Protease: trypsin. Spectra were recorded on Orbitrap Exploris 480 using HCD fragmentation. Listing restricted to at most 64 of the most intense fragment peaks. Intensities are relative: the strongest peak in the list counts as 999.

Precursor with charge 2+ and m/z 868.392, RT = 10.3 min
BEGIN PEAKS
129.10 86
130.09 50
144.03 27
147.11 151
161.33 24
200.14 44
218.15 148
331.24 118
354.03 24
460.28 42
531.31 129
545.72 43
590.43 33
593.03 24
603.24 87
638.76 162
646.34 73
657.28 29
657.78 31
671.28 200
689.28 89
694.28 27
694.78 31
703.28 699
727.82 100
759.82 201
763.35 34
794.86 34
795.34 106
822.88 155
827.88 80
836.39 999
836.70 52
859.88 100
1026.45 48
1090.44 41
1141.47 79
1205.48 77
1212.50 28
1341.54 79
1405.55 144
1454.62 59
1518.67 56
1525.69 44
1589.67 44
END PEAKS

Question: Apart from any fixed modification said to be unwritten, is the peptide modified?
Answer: Yes, it bears oxidation on M1.

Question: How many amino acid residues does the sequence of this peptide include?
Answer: Peptide length = 14 residues.

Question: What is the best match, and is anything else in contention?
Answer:
1. M(+15.99)QHERNYDDAELAK, probability 0.99

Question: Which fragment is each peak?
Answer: 129.10 y1-H2O; 130.09 y1-NH3; 147.11 y1; 200.14 y2-H2O; 218.15 y2; 331.24 y3; 460.28 y4; 531.31 y5; 545.72 b8^2; 603.24 b9^2; 638.76 b10^2; 646.34 y6; 694.28 b11-H2O^2; 694.78 b11-H2O^2 iso1; 703.28 b11^2; 759.82 b12^2; 794.86 y13^2; 795.34 b13^2; 836.39 p-CH4SO^2; 859.88 p-NH3^2; 1090.44 b8; 1141.47 b9-CH4SO; 1205.48 b9; 1212.50 b10-CH4SO; 1341.54 b11-CH4SO; 1405.55 b11; 1589.67 b13

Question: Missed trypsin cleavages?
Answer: 1, after R5.

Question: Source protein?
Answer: Formate--tetrahydrofolate ligase (fhs, A0A6N7ITA8, Desulfofundulus thermobenzoicus), residues 156 to 169; it is shared, with other genes numbering 1.

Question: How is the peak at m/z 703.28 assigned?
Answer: mz=703.28; ion=b11^2; description=the first 11 residues (MQHERNYDDAE), charge 2+

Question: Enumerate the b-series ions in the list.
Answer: b8, b9, b10, b11, b12 and b13.